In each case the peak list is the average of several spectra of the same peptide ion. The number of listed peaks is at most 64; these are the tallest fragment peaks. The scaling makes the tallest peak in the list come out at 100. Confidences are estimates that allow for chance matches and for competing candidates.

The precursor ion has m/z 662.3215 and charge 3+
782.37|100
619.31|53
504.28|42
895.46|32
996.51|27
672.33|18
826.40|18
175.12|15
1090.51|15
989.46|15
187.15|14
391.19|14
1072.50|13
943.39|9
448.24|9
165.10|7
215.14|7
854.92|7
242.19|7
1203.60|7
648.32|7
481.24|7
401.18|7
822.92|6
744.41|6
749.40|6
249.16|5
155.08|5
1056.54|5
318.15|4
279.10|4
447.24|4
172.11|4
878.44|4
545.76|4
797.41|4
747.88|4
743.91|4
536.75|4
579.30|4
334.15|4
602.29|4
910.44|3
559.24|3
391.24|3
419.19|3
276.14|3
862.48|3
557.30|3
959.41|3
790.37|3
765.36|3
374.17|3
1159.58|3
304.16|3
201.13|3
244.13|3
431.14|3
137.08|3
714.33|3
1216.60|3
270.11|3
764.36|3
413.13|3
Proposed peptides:
#1 LKD[Methyl]GEDPGYTLYDLSER: likely
#2 LKDGE[Methyl]DPGYTLYDLSER: unlikely
#3 LKDGED[Methyl]PGYTLYDLSER: unlikely
These differ only in where the modification sits.
Interpreted peaks, taking the likeliest candidate:
m/z 155.08: internal PG
m/z 175.12: y1
m/z 187.15: internal TL-CO
m/z 201.13: internal LS
m/z 215.14: internal TL
m/z 242.19: b2
m/z 244.13: y4-NH3++
m/z 270.11: internal DPG
m/z 279.10: internal YD
m/z 304.16: y2
m/z 318.15: internal PGY
m/z 374.17: y3-NH3
m/z 391.19: y3
m/z 419.19: internal PGYT
m/z 431.14: internal D[Methyl]GED
m/z 504.28: y4
m/z 536.75: b10-H2O++
m/z 545.76: b10++
m/z 557.30: b5
m/z 619.31: y5
m/z 648.32: y11-H2O++
m/z 672.33: b6
m/z 764.36: y6-H2O
m/z 782.37: y6
m/z 826.40: b8
m/z 878.44: y7-NH3
m/z 895.46: y7
m/z 989.46: b9
m/z 996.51: y8
m/z 1072.50: b10-H2O
m/z 1090.51: b10
m/z 1159.58: y9
m/z 1203.60: b11
m/z 1216.60: y10

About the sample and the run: Sample: Escherichia coli. The experiment used HCD for fragmentation.